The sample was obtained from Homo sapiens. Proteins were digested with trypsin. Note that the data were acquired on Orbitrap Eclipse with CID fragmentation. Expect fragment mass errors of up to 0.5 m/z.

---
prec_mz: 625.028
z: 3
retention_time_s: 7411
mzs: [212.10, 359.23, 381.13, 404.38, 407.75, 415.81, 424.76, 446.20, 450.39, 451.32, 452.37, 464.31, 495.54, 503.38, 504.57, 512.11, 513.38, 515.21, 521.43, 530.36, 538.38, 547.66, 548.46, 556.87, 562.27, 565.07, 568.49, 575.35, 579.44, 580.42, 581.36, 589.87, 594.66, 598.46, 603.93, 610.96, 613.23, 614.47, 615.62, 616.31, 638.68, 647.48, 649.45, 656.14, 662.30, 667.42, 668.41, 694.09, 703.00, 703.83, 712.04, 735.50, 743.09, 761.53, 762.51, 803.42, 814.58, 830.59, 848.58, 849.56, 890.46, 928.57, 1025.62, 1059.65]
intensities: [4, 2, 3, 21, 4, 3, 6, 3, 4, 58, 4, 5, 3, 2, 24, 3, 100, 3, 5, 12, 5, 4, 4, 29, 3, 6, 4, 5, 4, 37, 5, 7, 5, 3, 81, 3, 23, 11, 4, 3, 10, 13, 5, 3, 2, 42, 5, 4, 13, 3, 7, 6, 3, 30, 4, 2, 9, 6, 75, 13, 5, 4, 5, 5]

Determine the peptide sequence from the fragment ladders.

The neutral mass is 1872.062 Da for the 3+ precursor at m/z 625.028.

y ions: C-terminus first, starting mass water plus a proton (19.018):
y1 451.32: +432.30 = K(+304.21)
y2 580.42: +129.10 = E
y3 667.42: +87.00 = S
y4 814.58: +147.16 = F
y5 928.57: +113.99 = N
y6 1025.62: +97.05 = P
What remains between the final y ion and the whole peptide (MH+)? 847.45 = a gap of unknown composition

b ions in order from the N-terminus, measured from a proton (1.007):
b1 404.38: +403.37 = V with the terminal +304.21
b(n) 761.53: +357.15 = a gap of unknown composition
b(n) 848.58: +87.05 = S
b(n) 1059.65: +211.07 = maybe N + P; order not shown

These singly charged ions give only part of the sequence: (+304.21)-V[gap 357.15]SPNFSEK(+304.21).

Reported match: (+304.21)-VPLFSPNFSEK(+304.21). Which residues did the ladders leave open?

Gap 357.15 -> PLF (357.205)
Whole peptide: calculated 1872.064 Da, measured 1872.062.

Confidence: high, 99%
Fragment matches:
* 404.38 = b1
* 407.75 = y4++
* 451.32 = y1
* 452.37 = y1 M+1
* 504.57 = y6-H2O++
* 513.38 = y6++
* 530.36 = b7++
* 556.87 = y7++
* 580.42 = y2
* 581.36 = y2 M+1
* 603.93 = b8++
* 638.68 = b9-H2O++
* 647.48 = b9++
* 649.45 = y3-H2O
* 667.42 = y3
* 668.41 = y3 M+1
* 703.00 = b10-H2O++
* 712.04 = b10++
* 735.50 = y10++
* 761.53 = b4
* 762.51 = b4 M+1
* 814.58 = y4
* 830.59 = b5-H2O
* 848.58 = b5
* 849.56 = b5 M+1
* 928.57 = y5
* 1025.62 = y6
* 1059.65 = b7